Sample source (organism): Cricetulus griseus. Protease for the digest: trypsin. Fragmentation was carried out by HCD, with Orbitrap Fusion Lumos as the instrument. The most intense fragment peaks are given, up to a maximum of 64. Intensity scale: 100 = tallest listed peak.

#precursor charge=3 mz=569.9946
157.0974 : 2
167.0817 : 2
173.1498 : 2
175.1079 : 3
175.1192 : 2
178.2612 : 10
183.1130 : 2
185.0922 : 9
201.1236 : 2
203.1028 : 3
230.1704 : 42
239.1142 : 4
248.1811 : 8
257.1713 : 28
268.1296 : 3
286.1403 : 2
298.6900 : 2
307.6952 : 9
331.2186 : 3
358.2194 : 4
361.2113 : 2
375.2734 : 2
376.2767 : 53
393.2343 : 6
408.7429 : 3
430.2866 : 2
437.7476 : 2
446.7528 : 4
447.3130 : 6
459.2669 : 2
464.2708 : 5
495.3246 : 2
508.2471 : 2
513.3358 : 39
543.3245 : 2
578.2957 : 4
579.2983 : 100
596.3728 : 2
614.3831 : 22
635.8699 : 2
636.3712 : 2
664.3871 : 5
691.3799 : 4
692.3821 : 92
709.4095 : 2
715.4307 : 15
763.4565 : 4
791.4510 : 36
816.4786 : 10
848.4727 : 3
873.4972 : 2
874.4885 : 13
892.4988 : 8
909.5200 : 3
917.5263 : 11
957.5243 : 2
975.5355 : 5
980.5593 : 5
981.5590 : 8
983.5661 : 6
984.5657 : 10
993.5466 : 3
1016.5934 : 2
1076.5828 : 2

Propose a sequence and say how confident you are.
[TMT6plex]-YADIVTTTTHK[TMT6plex] (almost certain, 99%)

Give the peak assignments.
376.28 [y1] | 513.34 [y2] | 257.17 [y2^2+] | 614.38 [y3] | 307.70 [y3^2+] | 715.43 [y4] | 358.22 [y4^2+] | 816.48 [y5] | 408.74 [y5^2+] | 917.53 [y6] | 459.27 [y6^2+] | 1016.59 [y7] | 393.23 [b1] | 464.27 [b2] | 579.30 [b3] | 692.38 [b4] | 791.45 [b5] | 892.50 [b6] | 993.55 [b7] | 495.32 [y2-18] | 596.37 [y3-18] | 298.69 [y3-18^2+] | 874.49 [b6-18] | 975.54 [b7-18] | 1076.58 [b8-18] | 664.39 [a4] | 763.46 [a5] | 175.11 [internal TT-28] | 183.11 [internal VT-18] | 185.09 [internal TT-18] | 201.12 [internal VT] | 203.10 [internal TT] | 239.11 [internal TH] | 230.17 [tag ion]

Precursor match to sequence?
Calculation gives m/z 569.9942, hence an error of +0.6 ppm.

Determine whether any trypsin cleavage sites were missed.
No, none.

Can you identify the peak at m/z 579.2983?
m/z 579.2983 is due to b3, that is, the first 3 residues (YAD), charge 1+.

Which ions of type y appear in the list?
y1, y2, y3, y4, y5, y6 and y7.